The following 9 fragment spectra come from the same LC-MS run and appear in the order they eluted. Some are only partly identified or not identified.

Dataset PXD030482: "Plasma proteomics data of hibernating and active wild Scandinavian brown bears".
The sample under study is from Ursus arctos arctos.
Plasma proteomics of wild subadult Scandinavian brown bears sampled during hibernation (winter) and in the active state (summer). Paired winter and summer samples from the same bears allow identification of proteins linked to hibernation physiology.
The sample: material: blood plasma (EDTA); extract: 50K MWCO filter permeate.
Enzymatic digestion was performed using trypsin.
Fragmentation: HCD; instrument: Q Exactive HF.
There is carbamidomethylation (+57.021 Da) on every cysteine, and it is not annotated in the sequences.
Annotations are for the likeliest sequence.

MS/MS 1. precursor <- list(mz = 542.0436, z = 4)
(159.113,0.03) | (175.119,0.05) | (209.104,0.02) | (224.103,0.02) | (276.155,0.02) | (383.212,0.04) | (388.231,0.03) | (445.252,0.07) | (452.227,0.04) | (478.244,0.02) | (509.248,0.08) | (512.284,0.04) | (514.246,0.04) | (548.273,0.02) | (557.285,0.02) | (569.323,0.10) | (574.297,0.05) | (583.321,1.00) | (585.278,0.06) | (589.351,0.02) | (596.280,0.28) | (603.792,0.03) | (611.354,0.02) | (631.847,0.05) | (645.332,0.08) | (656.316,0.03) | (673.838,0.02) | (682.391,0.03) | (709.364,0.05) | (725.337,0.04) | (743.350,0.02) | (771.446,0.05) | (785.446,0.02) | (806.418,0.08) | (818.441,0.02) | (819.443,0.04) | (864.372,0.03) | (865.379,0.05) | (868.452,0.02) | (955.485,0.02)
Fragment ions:
m/z 175.12: y1
m/z 452.23: y4
m/z 509.25: y5
m/z 596.28: y6
m/z 709.36: y7
m/z 806.42: y8
m/z 583.32: b10++
m/z 631.85: b11++
m/z 785.45: b14++
Ranked matches:
- REEVPTLRP(ox)APPPISGGGYR 0.15
- REEVP(ox)TLRPAPPPISGGGYR 0.15
- something else 0.70
The site of the modification is ambiguous.

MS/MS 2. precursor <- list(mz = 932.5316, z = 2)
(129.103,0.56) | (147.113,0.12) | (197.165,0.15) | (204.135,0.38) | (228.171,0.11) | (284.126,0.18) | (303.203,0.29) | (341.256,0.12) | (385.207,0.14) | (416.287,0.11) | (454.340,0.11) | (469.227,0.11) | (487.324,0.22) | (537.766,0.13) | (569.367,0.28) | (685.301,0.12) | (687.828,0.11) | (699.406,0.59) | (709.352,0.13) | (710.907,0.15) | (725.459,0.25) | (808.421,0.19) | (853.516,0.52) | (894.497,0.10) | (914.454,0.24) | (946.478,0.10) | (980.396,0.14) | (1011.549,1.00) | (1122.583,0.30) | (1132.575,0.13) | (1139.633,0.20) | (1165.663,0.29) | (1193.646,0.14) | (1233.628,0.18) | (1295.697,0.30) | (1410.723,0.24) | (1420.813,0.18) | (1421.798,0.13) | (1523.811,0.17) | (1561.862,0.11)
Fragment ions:
m/z 147.11: y1
m/z 204.14: y2
m/z 303.20: y3
m/z 416.29: y4
m/z 487.32: y5
m/z 699.41: y7
m/z 1011.55: y10
m/z 1295.70: y13
m/z 1410.72: y14
m/z 1523.81: y15
m/z 228.17: b2
m/z 341.26: b3
m/z 454.34: b4
m/z 569.37: b5
m/z 725.46: b7
m/z 853.52: b8
m/z 1165.66: b11
m/z 1561.86: b15
m/z 129.10: y1-H2O
m/z 1122.58: y11-NH3
m/z 284.13: int. PDA
m/z 385.21: int. LDGV
Ranked matches:
- KVLLDGVQPSQPDALVGK 0.75
- something else 0.25

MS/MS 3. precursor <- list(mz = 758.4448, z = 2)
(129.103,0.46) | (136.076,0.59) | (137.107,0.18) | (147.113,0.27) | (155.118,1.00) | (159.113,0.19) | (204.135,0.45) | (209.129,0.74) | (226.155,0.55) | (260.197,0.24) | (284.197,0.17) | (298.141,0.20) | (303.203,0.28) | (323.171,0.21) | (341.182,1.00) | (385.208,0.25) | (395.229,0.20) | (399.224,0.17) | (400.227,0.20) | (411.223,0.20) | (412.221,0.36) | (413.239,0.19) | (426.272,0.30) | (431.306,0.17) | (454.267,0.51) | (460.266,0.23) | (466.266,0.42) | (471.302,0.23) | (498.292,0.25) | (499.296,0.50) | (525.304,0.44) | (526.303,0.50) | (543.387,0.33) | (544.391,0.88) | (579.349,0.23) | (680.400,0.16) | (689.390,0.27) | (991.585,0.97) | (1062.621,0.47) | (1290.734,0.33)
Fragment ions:
m/z 147.11: y1
m/z 204.14: y2
m/z 303.20: y3
m/z 466.27: y4
m/z 579.35: y5
m/z 680.40: y6
m/z 991.59: y9
m/z 1062.62: y10
m/z 1290.73: y12
m/z 226.16: b2
m/z 341.18: b3
m/z 454.27: b4
m/z 525.30: b5
m/z 129.10: y1-H2O
m/z 209.13: b2-NH3
m/z 323.17: b3-H2O
m/z 460.27: b9-H2O++
m/z 426.27: a4
m/z 413.24: int. PTLT
m/z 689.39: int. PTLTLY
m/z 136.08: imm(Y)
Ranked matches:
- (+26)-AKDIAPTLTLYVGK 0.85
- something else 0.15
Share of listed intensity explained: 59%

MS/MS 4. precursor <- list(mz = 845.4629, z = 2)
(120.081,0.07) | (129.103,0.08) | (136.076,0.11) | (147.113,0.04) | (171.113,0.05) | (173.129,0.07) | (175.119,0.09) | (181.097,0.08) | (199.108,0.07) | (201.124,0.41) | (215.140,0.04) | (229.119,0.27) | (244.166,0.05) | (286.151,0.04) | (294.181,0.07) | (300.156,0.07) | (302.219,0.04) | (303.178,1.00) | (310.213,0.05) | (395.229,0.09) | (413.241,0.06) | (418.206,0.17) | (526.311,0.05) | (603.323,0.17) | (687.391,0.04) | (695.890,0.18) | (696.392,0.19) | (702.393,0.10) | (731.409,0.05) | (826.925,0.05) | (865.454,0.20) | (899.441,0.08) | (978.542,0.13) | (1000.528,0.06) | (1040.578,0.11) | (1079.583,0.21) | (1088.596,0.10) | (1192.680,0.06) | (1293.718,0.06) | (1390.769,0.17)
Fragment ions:
m/z 175.12: y1
m/z 303.18: y2
m/z 418.21: y3
m/z 603.32: y5
m/z 702.39: y6
m/z 865.45: y7
m/z 978.54: y8
m/z 1079.58: y9
m/z 1192.68: y10
m/z 1293.72: y11
m/z 1390.77: y12
m/z 695.89: y12++
m/z 731.41: y13++
m/z 229.12: b2
m/z 300.16: b3
m/z 286.15: y2-NH3
m/z 201.12: a2
m/z 171.11: int. PT-CO
m/z 181.10: int. PT-H2O
m/z 199.11: int. PT
m/z 215.14: int. TL
m/z 413.24: int. PTLT
m/z 136.08: imm(Y)
m/z 696.39: y12++ isotope
Ranked matches:
- DIAPTLTLYVGKN(deam)QR 0.99
Chemical formula: C75H124N20O24 | Share of listed intensity explained: 79%

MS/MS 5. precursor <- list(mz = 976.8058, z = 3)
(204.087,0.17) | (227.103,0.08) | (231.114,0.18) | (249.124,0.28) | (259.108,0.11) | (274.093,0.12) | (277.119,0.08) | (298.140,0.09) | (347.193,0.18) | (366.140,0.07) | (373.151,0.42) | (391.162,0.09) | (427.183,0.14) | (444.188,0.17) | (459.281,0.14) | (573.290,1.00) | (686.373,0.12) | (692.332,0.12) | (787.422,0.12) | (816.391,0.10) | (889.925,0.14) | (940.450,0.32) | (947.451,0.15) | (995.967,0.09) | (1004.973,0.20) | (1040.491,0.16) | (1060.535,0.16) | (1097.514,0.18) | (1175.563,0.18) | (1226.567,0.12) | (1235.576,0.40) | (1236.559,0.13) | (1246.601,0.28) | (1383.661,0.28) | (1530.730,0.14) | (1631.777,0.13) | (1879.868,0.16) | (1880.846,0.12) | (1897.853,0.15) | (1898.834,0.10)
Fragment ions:
m/z 277.12: b2
m/z 391.16: b3
m/z 1897.85: b16
m/z 1226.57: b21++
m/z 259.11: b2-H2O
m/z 373.15: b3-H2O
m/z 444.19: b4-H2O
m/z 1879.87: b16-H2O
m/z 1880.85: b16-NH3
m/z 249.12: a2
m/z 298.14: int. PEA
m/z 427.18: int. PEAE
Ranked matches:
- EFNAETFTFHADLCTLPEAEKQ(deam)AKK isolated at M+2 0.50
- EFNAETFTFHADLCTLPEAEKQAKK isolated at M+3 0.10
- something else 0.40
The 1 Da shift has two readings: isotope or deamidation.

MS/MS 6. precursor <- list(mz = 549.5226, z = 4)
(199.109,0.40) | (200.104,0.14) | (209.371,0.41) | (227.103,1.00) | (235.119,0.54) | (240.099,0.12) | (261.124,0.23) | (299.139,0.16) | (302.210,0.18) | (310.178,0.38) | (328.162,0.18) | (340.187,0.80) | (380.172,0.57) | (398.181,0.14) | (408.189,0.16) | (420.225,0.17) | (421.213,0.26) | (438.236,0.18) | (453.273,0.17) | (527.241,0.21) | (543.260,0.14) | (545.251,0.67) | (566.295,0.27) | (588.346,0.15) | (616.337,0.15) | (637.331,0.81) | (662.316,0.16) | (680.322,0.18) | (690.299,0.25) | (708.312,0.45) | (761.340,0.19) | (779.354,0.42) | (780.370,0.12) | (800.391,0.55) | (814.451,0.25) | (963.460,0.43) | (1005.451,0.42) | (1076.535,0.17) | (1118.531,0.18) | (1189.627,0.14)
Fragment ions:
m/z 310.18: y2
m/z 438.24: y3
m/z 566.30: y4
m/z 637.33: y5
m/z 800.39: y6
m/z 963.46: y7
m/z 1076.54: y8
m/z 1189.63: y9
m/z 235.12: b2
m/z 398.18: b3
m/z 545.25: b4
m/z 708.31: b5
m/z 779.35: b6
m/z 1005.45: b8
m/z 1118.53: b9
m/z 420.23: y3-H2O
m/z 421.21: y3-NH3
m/z 380.17: b3-H2O
m/z 527.24: b4-H2O
m/z 690.30: b5-H2O
m/z 761.34: b6-H2O
m/z 680.32: a5
m/z 199.11: int. PE-CO
m/z 200.10: int. AQ
m/z 227.10: int. PE
m/z 261.12: int. PY
m/z 328.16: int. AQQ
m/z 340.19: int. PEL
m/z 408.19: int. PYF
m/z 453.27: int. PELL
m/z 616.34: int. PELLY
Ranked matches:
- HPYFYAPELLYYAQQYK isolated at M+1 0.99
Chemical formula: C109H144N22O27 | Share of listed intensity explained: 87%

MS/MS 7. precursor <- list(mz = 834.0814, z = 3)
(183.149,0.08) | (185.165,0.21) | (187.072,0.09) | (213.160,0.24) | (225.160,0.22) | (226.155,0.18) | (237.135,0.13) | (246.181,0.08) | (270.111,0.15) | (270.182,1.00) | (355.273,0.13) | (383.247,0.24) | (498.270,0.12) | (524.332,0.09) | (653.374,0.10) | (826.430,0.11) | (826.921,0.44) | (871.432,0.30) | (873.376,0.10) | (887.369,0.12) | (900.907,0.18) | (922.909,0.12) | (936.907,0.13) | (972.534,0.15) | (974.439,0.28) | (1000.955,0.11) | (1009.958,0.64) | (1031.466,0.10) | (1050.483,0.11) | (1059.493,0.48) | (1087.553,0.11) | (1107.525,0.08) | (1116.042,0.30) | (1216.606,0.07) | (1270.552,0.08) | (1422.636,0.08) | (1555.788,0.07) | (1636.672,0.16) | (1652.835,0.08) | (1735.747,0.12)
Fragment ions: -
Ranked matches: no confident match

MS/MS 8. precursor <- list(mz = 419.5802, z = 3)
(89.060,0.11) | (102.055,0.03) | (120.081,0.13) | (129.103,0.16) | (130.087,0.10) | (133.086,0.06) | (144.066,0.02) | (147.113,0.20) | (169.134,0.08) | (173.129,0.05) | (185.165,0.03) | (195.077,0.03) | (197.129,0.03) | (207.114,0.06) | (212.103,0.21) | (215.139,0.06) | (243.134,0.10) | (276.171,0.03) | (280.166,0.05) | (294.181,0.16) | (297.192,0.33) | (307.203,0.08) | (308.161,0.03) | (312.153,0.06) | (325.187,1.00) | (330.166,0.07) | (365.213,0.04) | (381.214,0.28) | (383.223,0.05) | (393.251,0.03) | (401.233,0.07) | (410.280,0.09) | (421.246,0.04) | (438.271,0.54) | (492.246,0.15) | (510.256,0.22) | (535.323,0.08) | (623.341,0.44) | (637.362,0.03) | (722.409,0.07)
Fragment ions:
m/z 147.11: y1
m/z 294.18: y2
m/z 381.21: y3
m/z 510.26: y4
m/z 623.34: y5
m/z 722.41: y6
m/z 212.10: b2
m/z 325.19: b3
m/z 438.27: b4
m/z 535.32: b5
m/z 129.10: y1-H2O
m/z 130.09: y1-NH3
m/z 276.17: y2-H2O
m/z 492.25: y4-H2O
m/z 401.23: y7-H2O++
m/z 195.08: b2-NH3
m/z 308.16: b3-NH3
m/z 421.25: b4-NH3
m/z 297.19: a3
m/z 410.28: a4
m/z 169.13: int. PV-CO
m/z 197.13: int. PV
m/z 215.14: int. LE-CO
m/z 243.13: int. LE
m/z 312.15: int. LES-H2O
m/z 330.17: int. LES
m/z 102.06: imm(E)
m/z 120.08: imm(F)
Ranked matches:
- (+26)-QGLLPVLESFK 0.90
Share of listed intensity explained: 89%

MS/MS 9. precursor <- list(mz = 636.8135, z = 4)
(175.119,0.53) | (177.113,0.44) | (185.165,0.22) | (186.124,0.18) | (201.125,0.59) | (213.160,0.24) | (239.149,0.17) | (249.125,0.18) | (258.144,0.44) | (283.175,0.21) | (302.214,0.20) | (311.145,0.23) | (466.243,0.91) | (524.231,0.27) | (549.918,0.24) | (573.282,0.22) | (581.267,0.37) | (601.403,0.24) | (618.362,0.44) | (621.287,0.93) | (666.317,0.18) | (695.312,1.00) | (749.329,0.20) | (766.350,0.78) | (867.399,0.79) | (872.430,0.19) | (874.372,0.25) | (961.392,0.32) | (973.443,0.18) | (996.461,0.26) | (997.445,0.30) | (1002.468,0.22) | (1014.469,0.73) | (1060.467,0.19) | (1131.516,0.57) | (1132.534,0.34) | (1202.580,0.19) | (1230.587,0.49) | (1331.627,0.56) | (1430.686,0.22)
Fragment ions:
m/z 175.12: y1
m/z 466.24: y4
m/z 581.27: y5
m/z 695.31: y6
m/z 766.35: y7
m/z 867.40: y8
m/z 1014.47: y9
m/z 201.13: b2
m/z 258.14: b3
m/z 1202.58: b11
m/z 1331.63: b12
m/z 666.32: b12++
m/z 1430.69: b13
m/z 749.33: y7-NH3
m/z 996.46: y9-H2O
m/z 997.45: y9-NH3
m/z 249.13: int. FT
Ranked matches:
- SLGISPFHEYAEVVFTANDSGFR isolated at M+1 0.99
Chemical formula: C116H167N29O36 | Share of listed intensity explained: 54%